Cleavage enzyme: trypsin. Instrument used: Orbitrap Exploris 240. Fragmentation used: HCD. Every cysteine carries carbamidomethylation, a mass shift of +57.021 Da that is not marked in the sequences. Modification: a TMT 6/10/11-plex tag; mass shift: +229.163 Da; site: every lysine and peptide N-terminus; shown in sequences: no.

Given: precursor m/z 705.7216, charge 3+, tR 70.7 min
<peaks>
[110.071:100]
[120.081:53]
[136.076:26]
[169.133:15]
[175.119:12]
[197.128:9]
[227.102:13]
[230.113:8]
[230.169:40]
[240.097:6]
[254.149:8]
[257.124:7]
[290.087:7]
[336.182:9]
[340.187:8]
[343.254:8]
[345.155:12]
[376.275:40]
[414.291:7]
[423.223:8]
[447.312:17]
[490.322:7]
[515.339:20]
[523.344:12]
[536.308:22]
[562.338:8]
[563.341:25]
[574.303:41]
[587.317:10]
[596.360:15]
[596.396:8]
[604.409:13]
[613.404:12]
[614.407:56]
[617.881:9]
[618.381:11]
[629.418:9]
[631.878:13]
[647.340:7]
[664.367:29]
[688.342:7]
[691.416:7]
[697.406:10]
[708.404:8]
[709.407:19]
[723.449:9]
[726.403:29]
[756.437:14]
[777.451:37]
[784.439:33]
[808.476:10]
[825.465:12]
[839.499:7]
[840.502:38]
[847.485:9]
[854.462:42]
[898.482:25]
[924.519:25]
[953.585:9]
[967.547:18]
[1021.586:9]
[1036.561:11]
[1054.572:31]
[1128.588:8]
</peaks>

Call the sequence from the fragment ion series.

The precursor ion (m/z 705.7216, charge 3+) has a neutral mass of 2114.143 Da.

Series: y; read from: C-terminus; start: water plus a proton (19.018):
y1 376.275: +357.257 = K(+229.16)
y2 536.308: +160.033 = C(+57.02)
y3 664.367: +128.059 = Q
y4 777.451: +113.084 = L/I
y5 924.519: +147.068 = F
From: last y ion; to: whole peptide (MH+); difference: 1190.63 = a gap, left open

From a start of one proton (1.007), the b ions read from the N-terminal end:
b ion 563.341: +562.334 = a gap, left open
b ion 726.403: +163.062 = Y
b ion 854.462: +128.059 = Q
b ion 967.547: +113.085 = L/I
b ion 1054.572: +87.025 = S

Between the cleavages of b 1054.572 and y 924.519, by the precursor mass: 137.07 = H

Putting the steps together: <gap 562.334>YQLSHFLQCK. This is not a full sequence. Any L could be I.

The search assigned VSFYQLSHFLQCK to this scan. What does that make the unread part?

562.334: (tmt)-VSF, 562.332 by calculation
Peptide mass: 2114.139 Da (calculated).

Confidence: 99%
Peak assignments: 110.071 imm(H), 120.081 imm(F), 854.462 b5, 376.275 y1, 230.169 intact tag, 777.451 y4, 1054.572 b7, 664.367 y3, 726.403 b4, 136.076 imm(Y), 563.341 b3, 924.519 y5, 536.308 y2, 967.547 b6, 1036.561 b7-H2O, 587.317 b8-H2O^2, 647.340 y3-NH3